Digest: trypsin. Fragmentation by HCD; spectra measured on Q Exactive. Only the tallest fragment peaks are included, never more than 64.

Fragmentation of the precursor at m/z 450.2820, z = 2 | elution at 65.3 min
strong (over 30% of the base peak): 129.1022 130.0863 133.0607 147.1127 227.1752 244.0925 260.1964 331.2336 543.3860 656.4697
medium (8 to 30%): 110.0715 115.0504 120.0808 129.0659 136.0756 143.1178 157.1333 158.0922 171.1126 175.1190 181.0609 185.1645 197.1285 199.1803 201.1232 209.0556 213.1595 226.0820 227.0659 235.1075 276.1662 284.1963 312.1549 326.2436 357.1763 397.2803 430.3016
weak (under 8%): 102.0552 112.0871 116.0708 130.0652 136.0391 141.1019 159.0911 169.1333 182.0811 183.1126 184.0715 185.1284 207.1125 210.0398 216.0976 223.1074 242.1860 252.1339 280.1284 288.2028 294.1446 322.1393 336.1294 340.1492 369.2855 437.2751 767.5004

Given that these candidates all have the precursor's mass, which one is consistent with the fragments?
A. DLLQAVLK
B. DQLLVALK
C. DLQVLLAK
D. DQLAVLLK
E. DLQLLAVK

B: DQLLVALK.

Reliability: high, 95%
Alternative assignments: DQIIVALK, very low, 5%
Labelled peaks (first sequence): y1-H2O 129.1022; y1-NH3 130.0863; y1 147.1127; a2 216.0976; b2-H2O 226.0820; b2-NH3 227.0659; y2-H2O 242.1860; b2 244.0925; y2 260.1964; internal LVA 284.1963; internal LLV 326.2436; y3 331.2336; b3-NH3 340.1492; b3 357.1763; internal LLVA 397.2803; y4 430.3016; y5 543.3860; y6 656.4697; y7-NH3 767.5004